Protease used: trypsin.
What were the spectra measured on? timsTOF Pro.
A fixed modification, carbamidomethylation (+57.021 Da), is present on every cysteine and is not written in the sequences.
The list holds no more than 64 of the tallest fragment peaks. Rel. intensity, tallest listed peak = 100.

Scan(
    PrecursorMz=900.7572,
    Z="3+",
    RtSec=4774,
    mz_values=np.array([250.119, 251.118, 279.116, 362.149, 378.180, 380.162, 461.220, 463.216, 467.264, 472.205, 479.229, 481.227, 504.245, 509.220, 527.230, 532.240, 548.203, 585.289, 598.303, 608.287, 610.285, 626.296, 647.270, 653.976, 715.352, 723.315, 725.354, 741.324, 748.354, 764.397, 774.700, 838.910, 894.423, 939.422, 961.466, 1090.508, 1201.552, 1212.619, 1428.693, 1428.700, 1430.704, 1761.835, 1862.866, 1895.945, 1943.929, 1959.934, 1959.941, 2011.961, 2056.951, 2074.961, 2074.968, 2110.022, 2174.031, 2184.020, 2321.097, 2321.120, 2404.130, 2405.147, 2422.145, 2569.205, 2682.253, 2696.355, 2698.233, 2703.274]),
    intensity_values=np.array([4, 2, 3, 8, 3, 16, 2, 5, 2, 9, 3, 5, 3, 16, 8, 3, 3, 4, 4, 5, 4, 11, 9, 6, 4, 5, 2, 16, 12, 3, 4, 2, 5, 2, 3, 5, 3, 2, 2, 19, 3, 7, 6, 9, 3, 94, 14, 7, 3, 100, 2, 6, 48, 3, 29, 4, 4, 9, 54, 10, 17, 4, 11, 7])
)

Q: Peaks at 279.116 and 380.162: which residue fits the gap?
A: The step is 101.046; threonine (T) has residue mass 101.048 and matches it.

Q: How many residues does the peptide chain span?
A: Peptide length = 22 residues.

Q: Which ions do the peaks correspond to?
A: 251.118: a2+; 279.116: b2+; 362.149: b3-H2O+; 380.162: b3+; 463.216: TFVD internal; 472.205: y3+; 509.220: b4-H2O+; 527.230: b4+; 532.240: PTSM(ox)V internal; 585.289: y4+; 598.303: a5+; 608.287: b5-H2O+; 626.296: b5+; 723.315: b6-H2O+; 741.324: b6+; 748.354: y5+; 764.397: y12++; 939.422: b8+; 961.466: y7+; 1090.508: y8+; 1201.552: y9-NH3+; 1428.700: y11+; 1761.835: y14+; 1862.866: y15+; 1895.945: y16-CH4SO+; 1959.941: y16+; 2056.951: y17-H2O+; 2074.968: y17+; 2110.022: y18-CH4SO+; 2174.031: y18+; 2321.097: y19+; 2404.130: y20-H2O+; 2405.147: y20-NH3+; 2422.145: y20+; 2569.205: y21+

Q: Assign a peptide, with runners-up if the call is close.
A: {"MFTFVDPTSM(ox)VPLQENVYIHCR": "99%"}

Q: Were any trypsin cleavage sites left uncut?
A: No site was missed.

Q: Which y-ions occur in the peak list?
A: y3, y4, y5, y7, y8, y11, y12, y14, y15, y16, y17, y18, y19, y20 and y21.